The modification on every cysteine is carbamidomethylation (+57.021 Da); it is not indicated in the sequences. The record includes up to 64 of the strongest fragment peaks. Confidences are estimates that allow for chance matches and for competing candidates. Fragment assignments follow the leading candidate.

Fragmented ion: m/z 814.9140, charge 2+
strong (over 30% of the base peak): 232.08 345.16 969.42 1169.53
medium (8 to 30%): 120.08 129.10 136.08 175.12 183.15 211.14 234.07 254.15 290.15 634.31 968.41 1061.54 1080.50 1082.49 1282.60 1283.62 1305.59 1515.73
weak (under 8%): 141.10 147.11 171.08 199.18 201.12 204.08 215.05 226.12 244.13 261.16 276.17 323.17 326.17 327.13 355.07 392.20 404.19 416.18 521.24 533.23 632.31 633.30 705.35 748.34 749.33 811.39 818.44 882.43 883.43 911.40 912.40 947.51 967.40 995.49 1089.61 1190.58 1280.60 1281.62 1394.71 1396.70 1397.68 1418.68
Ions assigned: 147.11: y1 +K | 261.16: y2 +N | 392.20: y3 +M | 521.24: y4 +E | 634.31: y5 +L | 705.35: y6 +A | 818.44: y7 +L | 1061.54: y9 +NQ(deam) | 1190.58: y10 +E | 1305.59: y11 +D | 1418.68: y12 +I | 1515.73: y13 +P | 211.14: b2 +LP | 811.39: b7 | 995.49: b9 +LA | 129.10: y1-H2O | 244.13: y2-NH3 | 183.15: a2 | 326.17: internal-PID
Putative peptide: LPIDENQ(deam)LALEMNK
Match confidence: 50%
Competing matches: LPIDEN(deam)QLALEMNK [45%]
Protein match: Neprilysin (MME, P08473) | Location: 262-275 | Measured neutral mass: 1627.813 Da

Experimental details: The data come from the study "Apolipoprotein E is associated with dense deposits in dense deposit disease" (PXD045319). Material from Homo sapiens was analysed. Sample details: material: laser-microdissected glomeruli (FFPE kidney biopsy). The protease here was trypsin.